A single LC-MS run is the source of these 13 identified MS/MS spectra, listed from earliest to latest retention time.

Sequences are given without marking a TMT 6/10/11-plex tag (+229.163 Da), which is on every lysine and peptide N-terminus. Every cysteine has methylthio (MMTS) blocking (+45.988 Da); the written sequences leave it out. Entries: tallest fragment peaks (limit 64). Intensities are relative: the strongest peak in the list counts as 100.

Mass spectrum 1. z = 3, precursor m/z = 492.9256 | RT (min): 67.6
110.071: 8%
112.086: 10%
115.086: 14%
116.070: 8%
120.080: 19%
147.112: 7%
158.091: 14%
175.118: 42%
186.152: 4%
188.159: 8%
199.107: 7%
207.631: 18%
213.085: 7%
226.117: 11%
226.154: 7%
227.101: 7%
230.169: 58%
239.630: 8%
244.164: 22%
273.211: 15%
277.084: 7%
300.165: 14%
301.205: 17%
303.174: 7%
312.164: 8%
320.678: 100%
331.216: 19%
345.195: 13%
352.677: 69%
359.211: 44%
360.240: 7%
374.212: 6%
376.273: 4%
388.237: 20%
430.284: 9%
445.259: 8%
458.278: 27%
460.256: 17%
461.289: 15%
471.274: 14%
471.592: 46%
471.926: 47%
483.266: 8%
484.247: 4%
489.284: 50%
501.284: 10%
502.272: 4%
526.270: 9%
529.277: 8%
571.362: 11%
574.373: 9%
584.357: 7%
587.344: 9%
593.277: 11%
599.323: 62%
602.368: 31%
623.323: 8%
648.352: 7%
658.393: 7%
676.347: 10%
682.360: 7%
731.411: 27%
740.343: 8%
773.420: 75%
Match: ASTIEM[Oxidation]PQQAR
Probability correct: 0.99
Next best: none found
Elemental formula: C58[13C]4H106N17[15N]O21S
Calculated mass: 1475.7605 Da
Precursor mass error: -3.8 ppm
Neutral mass: 1475.755 Da
Fragment ions:
  599.323 y5
  230.169 intact tag
  489.284 b3
  471.926 p-CH4SO^3+ 13C
  471.592 p-CH4SO^3+
  175.118 y1
  602.368 b4
  731.411 b5
  388.237 b2
  301.205 b1
  273.211 a1
  461.289 a3
  158.091 y1-NH3
  300.165 y5^2+
  471.274 b3-H2O
  112.086 imm. R-NH3
  574.373 a4
  682.360 y6-CH4SO
  584.357 b4-H2O
  360.240 a2
  374.212 y3
  502.272 y4

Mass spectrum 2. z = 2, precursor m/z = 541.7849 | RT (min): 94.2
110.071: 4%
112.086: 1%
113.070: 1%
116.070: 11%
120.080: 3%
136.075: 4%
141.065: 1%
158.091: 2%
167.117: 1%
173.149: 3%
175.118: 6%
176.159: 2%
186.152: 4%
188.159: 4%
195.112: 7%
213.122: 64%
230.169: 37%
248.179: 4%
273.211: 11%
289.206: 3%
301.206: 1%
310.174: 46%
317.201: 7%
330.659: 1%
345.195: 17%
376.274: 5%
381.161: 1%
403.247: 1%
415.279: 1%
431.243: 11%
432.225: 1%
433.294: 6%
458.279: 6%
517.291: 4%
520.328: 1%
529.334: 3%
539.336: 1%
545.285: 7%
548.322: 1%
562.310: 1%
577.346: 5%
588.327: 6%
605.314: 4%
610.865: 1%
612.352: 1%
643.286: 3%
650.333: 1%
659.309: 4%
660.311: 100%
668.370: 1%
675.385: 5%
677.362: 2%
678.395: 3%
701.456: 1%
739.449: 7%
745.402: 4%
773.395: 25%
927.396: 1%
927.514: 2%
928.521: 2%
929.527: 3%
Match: SNNDIPPP
Probability correct: 0.99
Next best: none found
Elemental formula: C44[13C]4H76N11[15N]O16
Calculated mass: 1081.5607 Da
Precursor mass error: -5.0 ppm
Neutral mass: 1081.555 Da
Fragment ions:
  660.311 b4
  213.122 y2
  310.174 y3
  230.169 intact tag
  773.395 b5
  431.243 b2
  116.070 y1
  195.112 y2-H2O
  317.201 b1
  545.285 b3
  745.402 a5
  517.291 a3
  289.206 a1
  643.286 b4-NH3
  403.247 a2

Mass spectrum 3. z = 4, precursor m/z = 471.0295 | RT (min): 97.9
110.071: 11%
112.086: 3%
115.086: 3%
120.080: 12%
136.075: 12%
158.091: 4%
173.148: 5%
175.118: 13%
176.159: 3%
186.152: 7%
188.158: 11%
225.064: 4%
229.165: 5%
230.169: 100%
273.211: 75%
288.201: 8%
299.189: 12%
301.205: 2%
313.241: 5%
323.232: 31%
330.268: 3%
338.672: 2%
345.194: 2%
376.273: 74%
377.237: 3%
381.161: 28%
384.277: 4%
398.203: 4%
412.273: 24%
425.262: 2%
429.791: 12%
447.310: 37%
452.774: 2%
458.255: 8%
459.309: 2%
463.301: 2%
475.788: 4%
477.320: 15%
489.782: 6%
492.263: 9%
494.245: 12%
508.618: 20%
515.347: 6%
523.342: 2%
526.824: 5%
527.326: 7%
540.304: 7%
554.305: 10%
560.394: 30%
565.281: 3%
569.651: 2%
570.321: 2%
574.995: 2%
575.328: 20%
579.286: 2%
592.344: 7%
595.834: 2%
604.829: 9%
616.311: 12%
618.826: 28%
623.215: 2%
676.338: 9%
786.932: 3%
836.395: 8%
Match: FDKEEEIRK
Probability correct: 0.99
Next best: none found
Elemental formula: C76[13C]12H144N17[15N]3O24
Calculated mass: 1880.0976 Da
Precursor mass error: -4.6 ppm
Neutral mass: 1880.089 Da
Fragment ions:
  230.169 intact tag
  376.273 y1
  323.232 y3^2+
  618.826 b6^2+
  120.080 imm. F
  554.305 b5^2+
  492.263 b2
  515.347 y2-NH3
  489.782 b4^2+
  112.086 imm. R-NH3
  377.237 b1
  425.262 b3^2+

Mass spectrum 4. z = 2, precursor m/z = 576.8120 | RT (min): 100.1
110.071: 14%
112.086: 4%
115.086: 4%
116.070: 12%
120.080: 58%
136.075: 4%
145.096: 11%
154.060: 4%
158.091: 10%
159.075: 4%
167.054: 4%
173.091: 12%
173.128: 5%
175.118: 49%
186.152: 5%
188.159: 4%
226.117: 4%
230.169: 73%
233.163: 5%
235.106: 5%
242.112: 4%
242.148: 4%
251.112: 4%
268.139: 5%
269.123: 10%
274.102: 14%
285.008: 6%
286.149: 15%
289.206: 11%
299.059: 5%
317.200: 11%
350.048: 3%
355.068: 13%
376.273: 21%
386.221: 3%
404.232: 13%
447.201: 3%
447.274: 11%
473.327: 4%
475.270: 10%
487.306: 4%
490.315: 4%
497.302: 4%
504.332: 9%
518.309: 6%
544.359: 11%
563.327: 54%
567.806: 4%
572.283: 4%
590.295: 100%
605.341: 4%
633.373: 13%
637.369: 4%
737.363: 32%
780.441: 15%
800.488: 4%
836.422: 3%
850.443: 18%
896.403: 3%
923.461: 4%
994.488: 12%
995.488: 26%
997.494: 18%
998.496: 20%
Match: SSADFLQR
Probability correct: 0.99
Next best: none found
Elemental formula: C47[13C]4H82N13[15N]O16
Calculated mass: 1151.6138 Da
Precursor mass error: -3.8 ppm
Neutral mass: 1151.609 Da
Fragment ions:
  590.295 b4
  230.169 intact tag
  120.080 imm. F
  563.327 y4
  175.118 y1
  737.363 b5
  850.443 b6
  286.149 y2-NH3
  274.102 int. SAD
  404.232 b2
  317.200 b1
  447.274 a3
  289.206 a1
  158.091 y1-NH3
  475.270 b3
  112.086 imm. R-NH3
  242.148 int. LQ
  572.283 b4-H2O
  159.075 int. SA
  567.806 p-H2O^2+
  386.221 b2-H2O
  836.422 y7

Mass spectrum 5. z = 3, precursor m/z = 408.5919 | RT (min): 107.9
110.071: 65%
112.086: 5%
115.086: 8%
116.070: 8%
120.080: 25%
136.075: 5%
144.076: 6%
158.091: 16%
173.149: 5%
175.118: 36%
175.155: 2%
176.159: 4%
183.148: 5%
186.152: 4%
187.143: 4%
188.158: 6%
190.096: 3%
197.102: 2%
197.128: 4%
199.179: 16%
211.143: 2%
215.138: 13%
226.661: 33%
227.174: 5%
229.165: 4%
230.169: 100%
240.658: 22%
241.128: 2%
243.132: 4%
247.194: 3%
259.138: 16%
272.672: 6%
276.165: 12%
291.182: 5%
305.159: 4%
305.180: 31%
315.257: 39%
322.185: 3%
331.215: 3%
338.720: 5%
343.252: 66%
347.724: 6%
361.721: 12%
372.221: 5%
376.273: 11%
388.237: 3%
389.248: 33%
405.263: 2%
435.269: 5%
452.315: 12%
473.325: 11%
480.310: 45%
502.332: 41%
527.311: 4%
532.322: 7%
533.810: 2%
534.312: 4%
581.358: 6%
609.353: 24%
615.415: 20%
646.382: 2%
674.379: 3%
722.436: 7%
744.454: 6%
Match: LHELIITR
Probability correct: 0.99
Next best: none found
Elemental formula: C53[13C]4H99N14[15N]O14
Calculated mass: 1222.7600 Da
Precursor mass error: -5.0 ppm
Neutral mass: 1222.754 Da
Fragment ions:
  230.169 intact tag
  343.252 b1
  110.071 imm. H
  480.310 b2
  502.332 y4
  315.257 a1
  175.118 y1
  389.248 y3
  305.180 b3^2+
  609.353 b3
  240.658 b2^2+
  615.415 y5
  259.138 y2-NH3
  199.179 int. LI-CO
  158.091 y1-NH3
  215.138 int. IT
  276.165 y2
  361.721 b4^2+
  452.315 a2
  722.436 b4
  744.454 y6
  581.358 a3
  112.086 imm. R-NH3
  372.221 y3-NH3
  227.174 int. LI
  187.143 int. IT-CO
  197.128 int. IT-H2O
  243.132 int. EL

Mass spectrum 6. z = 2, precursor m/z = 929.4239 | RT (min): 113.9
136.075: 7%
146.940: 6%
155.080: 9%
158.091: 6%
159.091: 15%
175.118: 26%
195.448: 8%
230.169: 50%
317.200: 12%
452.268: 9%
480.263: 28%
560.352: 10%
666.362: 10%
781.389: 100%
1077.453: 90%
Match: SYVSDPGSSESGWDR
Probability correct: 0.90
Next best: none found
Elemental formula: C76[13C]4H117N20[15N]O30
Calculated mass: 1856.8380 Da
Precursor mass error: -2.5 ppm
Neutral mass: 1856.833 Da
Fragment ions:
  781.389 b5
  1077.453 y10
  230.169 intact tag
  480.263 b2
  175.118 y1
  159.091 imm. W
  317.200 b1
  666.362 b4
  155.080 int. PG
  452.268 a2
  136.075 imm. Y
  158.091 y1-NH3

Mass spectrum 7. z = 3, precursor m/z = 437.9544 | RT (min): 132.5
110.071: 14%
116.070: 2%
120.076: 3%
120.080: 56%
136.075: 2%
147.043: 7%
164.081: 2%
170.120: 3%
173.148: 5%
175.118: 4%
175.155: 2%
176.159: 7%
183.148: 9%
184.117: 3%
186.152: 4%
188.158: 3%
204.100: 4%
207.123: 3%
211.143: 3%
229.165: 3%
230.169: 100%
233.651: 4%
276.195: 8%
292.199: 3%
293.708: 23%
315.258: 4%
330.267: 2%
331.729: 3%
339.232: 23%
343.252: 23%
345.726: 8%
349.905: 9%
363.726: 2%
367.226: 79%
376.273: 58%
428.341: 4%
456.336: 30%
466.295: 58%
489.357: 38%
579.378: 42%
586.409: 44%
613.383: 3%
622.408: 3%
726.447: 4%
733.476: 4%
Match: HVLFPLK
Probability correct: 0.99
Next best: none found
Elemental formula: C59[13C]8H108N12[15N]2O12
Calculated mass: 1310.8480 Da
Precursor mass error: -5.1 ppm
Neutral mass: 1310.841 Da
Fragment ions:
  230.169 intact tag
  367.226 b1
  376.273 y1
  466.295 b2
  120.080 imm. F
  586.409 y3
  579.378 b3
  489.357 y2
  293.708 y3^2+
  339.232 a1
  110.071 imm. H
  183.148 int. PL-CO
  726.447 b4
  733.476 y4
  233.651 b2^2+
  184.117 b1^2+
  211.143 int. PL
  363.726 b4^2+

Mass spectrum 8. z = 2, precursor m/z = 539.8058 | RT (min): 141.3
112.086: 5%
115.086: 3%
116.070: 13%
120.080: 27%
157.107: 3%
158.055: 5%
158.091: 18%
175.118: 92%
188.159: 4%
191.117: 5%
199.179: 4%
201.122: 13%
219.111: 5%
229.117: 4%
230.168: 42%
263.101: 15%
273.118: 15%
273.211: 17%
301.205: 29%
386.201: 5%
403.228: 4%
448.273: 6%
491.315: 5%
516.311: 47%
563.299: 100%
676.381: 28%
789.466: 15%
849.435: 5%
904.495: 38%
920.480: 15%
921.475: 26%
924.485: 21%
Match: AFDIIDR
Probability correct: 0.99
Next best: none found
Elemental formula: C46[13C]4H80N11[15N]O14
Calculated mass: 1077.6021 Da
Precursor mass error: -4.7 ppm
Neutral mass: 1077.597 Da
Fragment ions:
  563.299 b3
  175.118 y1
  516.311 y4
  230.168 intact tag
  904.495 b6
  301.205 b1
  676.381 b4
  120.080 imm. F
  158.091 y1-NH3
  273.211 a1
  789.466 b5
  273.118 y2-NH3
  263.101 int. FD
  201.122 int. DI-CO
  448.273 b2
  386.201 y3-NH3
  112.086 imm. R-NH3
  403.228 y3
  229.117 int. DI
  157.107 y1-H2O

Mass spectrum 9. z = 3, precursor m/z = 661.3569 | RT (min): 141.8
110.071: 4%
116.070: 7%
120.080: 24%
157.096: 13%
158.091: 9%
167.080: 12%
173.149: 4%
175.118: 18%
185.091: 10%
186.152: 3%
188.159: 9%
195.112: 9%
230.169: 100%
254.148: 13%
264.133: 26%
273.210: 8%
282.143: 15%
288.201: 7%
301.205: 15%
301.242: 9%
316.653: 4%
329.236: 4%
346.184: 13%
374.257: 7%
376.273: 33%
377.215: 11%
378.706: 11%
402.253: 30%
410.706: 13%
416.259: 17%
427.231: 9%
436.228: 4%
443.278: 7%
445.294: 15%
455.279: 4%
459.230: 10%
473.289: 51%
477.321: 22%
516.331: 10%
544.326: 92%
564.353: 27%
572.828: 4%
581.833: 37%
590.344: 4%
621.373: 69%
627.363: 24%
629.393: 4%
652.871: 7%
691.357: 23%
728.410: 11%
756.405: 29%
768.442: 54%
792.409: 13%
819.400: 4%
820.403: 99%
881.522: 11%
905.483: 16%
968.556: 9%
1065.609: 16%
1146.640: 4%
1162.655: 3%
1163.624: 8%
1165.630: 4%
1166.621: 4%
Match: ATAAM[Oxidation]EPPSLFGSTK
Probability correct: 0.99
Next best: none found
Elemental formula: C82[13C]8H146N18[15N]2O27S
Calculated mass: 1981.0596 Da
Precursor mass error: -5.4 ppm
Neutral mass: 1981.049 Da
Fragment ions:
  230.169 intact tag
  820.403 b6
  544.326 b4
  621.373 y4
  768.442 y5
  473.289 b3
  581.833 y9^2+
  376.273 y1
  402.253 b2
  756.405 b6-CH4SO
  564.353 y3
  264.133 int. PPS-H2O
  120.080 imm. F
  627.363 b5-CH4SO
  691.357 b5
  477.321 y2
  1065.609 y8
  282.143 int. PPS
  445.294 a3
  301.205 b1
  792.409 a6
  157.096 int. PS-CO
  167.080 int. PS-H2O
  881.522 y6
  185.091 int. PS
  516.331 a4
  968.556 y7
  195.112 int. PP
  273.210 a1
  374.257 a2
  572.828 y9-H2O^2+
  455.279 b3-H2O
  1162.655 y9

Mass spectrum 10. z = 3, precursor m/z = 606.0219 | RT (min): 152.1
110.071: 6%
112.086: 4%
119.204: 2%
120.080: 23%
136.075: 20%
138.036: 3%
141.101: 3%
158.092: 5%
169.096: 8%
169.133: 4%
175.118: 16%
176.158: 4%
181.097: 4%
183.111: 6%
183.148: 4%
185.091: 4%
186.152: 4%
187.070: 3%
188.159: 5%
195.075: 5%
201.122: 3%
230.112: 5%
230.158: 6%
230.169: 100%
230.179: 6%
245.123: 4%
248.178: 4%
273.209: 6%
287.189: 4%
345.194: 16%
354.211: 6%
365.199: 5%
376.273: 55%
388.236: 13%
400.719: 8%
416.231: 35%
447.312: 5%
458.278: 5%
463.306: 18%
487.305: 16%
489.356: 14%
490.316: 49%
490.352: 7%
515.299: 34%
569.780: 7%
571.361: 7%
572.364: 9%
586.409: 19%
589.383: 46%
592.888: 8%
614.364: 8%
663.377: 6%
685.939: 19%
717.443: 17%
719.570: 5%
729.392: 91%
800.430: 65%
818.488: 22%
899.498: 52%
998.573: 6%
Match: GEVVDAVVTQVNK
Probability correct: 0.99
Next best: none found
Elemental formula: C74[13C]8H140N18[15N]2O25
Calculated mass: 1815.0508 Da
Precursor mass error: -3.8 ppm
Neutral mass: 1815.044 Da
Fragment ions:
  230.169 intact tag
  729.392 b5
  800.430 b6
  376.273 y1
  899.498 b7
  490.316 y2
  589.383 y3
  416.231 b2
  515.299 b3
  818.488 y5
  717.443 y4
  487.305 a3
  388.236 a2
  614.364 b4
  183.111 int. VT-H2O
  998.573 b8
  230.112 int. TQ
  287.189 b1
  201.122 int. VT
  187.070 int. DA

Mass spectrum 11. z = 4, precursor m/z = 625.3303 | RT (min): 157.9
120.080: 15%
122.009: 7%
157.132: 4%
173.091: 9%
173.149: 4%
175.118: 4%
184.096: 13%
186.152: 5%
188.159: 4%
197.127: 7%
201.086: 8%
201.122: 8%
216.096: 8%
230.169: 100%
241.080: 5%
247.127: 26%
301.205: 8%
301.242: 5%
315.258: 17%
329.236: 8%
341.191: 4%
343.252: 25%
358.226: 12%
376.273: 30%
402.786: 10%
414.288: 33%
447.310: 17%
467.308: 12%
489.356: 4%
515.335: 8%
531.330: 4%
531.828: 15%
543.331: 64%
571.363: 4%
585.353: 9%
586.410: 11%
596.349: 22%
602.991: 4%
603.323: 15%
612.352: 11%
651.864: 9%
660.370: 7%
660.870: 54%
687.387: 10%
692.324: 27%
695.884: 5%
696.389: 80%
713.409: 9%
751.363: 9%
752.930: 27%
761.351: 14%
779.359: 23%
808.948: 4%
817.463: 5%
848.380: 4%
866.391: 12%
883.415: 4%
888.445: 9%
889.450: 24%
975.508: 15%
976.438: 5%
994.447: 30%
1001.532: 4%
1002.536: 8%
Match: IAECSSQLAEEEEKAK
Probability correct: 0.99
Next best: none found
Elemental formula: C97[13C]12H183N22[15N]3O36S2
Calculated mass: 2497.3013 Da
Precursor mass error: -3.7 ppm
Neutral mass: 2497.292 Da
Fragment ions:
  230.169 intact tag
  696.389 y8^2+
  543.331 b3
  660.870 y7^2+
  414.288 b2
  994.447 b7
  376.273 y1
  692.324 b4
  752.930 y9^2+
  343.252 b1
  779.359 b5
  596.349 y6^2+
  447.310 y2
  315.258 a1
  531.828 y5^2+
  761.351 b5-H2O
  467.308 y4^2+
  866.391 b6
  402.786 y3^2+
  687.387 y8-H2O^2+
  173.091 int. AE-CO
  751.363 a5
  651.864 y7-H2O^2+
  216.096 int. SQ
  515.335 a3
  201.086 int. AE
  976.438 b7-H2O
  602.991 y12^3+
  848.380 b6-H2O

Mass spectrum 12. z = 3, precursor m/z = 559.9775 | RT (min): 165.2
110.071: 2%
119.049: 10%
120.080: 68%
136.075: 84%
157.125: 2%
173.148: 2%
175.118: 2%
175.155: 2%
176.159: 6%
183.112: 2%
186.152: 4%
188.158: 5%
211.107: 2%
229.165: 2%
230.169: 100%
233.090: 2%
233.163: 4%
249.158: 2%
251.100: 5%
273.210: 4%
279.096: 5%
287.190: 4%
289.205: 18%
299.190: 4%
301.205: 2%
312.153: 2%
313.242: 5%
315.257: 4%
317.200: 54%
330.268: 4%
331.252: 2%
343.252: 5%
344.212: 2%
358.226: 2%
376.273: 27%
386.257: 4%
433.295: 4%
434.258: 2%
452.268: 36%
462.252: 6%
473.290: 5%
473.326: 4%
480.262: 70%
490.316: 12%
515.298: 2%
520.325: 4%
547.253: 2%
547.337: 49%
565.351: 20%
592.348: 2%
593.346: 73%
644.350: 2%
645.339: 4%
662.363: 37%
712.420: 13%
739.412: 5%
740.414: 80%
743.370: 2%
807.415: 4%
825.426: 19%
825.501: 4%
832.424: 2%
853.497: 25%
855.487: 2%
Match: SYIFIYDGNK
Probability correct: 0.99
Next best: none found
Elemental formula: C74[13C]8H122N14[15N]2O21
Calculated mass: 1676.9180 Da
Precursor mass error: -4.3 ppm
Neutral mass: 1676.911 Da
Fragment ions:
  230.169 intact tag
  136.075 imm. Y
  740.414 b4
  593.346 b3
  480.262 b2
  120.080 imm. F
  317.200 b1
  547.337 y3
  662.363 y4
  452.268 a2
  376.273 y1
  853.497 b5
  565.351 a3
  825.426 y5
  289.205 a1
  712.420 a4
  490.316 y2
  462.252 b2-H2O
  473.290 y2-NH3
  279.096 int. YD
  251.100 int. YD-CO
  645.339 y4-NH3
  807.415 y5-H2O
  825.501 a5
  644.350 y4-H2O

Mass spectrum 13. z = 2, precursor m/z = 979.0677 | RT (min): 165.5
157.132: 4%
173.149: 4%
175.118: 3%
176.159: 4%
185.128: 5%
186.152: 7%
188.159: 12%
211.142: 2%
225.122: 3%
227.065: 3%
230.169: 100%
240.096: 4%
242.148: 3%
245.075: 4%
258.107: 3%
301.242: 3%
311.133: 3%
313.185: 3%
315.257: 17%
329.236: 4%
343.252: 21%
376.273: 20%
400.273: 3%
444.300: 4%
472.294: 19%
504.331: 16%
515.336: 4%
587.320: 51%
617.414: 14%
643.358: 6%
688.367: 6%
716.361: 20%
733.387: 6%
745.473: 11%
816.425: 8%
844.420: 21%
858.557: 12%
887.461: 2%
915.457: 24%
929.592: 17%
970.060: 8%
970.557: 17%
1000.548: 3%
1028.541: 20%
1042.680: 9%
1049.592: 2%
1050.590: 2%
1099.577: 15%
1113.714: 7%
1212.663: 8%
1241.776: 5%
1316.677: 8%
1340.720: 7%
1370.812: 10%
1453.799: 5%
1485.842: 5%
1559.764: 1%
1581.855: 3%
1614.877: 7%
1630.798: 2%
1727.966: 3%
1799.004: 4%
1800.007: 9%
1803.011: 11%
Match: IEDEQALALQLQK
Probability correct: 0.99
Next best: none found
Elemental formula: C81[13C]8H151N19[15N]2O27
Calculated mass: 1956.1297 Da
Precursor mass error: -4.5 ppm
Neutral mass: 1956.121 Da
Fragment ions:
  230.169 intact tag
  587.320 b3
  915.457 b6
  343.252 b1
  844.420 b5
  376.273 y1
  716.361 b4
  1028.541 b7
  472.294 b2
  315.257 a1
  929.592 y6
  970.557 p-NH3^2+
  504.331 y2
  1099.577 b8
  617.414 y3
  858.557 y5
  745.473 y4
  1370.812 y10
  1042.680 y7
  816.425 a5
  970.060 p-H2O^2+
  1212.663 b9
  1340.720 b10
  1614.877 y12
  1113.714 y8
  688.367 a4
  1241.776 y9
  1485.842 y11
  185.128 int. AL
  1453.799 b11
  444.300 a2
  157.132 int. AL-CO
  245.075 int. ED
  240.096 int. EQ-H2O
  242.148 int. LQ
  1581.855 b12
  258.107 int. EQ
  313.185 int. QAL
  227.065 int. ED-H2O
  1000.548 a7
  887.461 a6

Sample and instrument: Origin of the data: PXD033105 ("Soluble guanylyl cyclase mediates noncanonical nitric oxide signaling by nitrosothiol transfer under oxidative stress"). Species in the dataset: Mus musculus and Rattus norvegicus. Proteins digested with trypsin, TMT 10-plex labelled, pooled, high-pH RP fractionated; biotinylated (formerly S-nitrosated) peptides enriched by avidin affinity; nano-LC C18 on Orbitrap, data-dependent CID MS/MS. Protein cleavage by trypsin. The spectra were recorded on Q Exactive HF.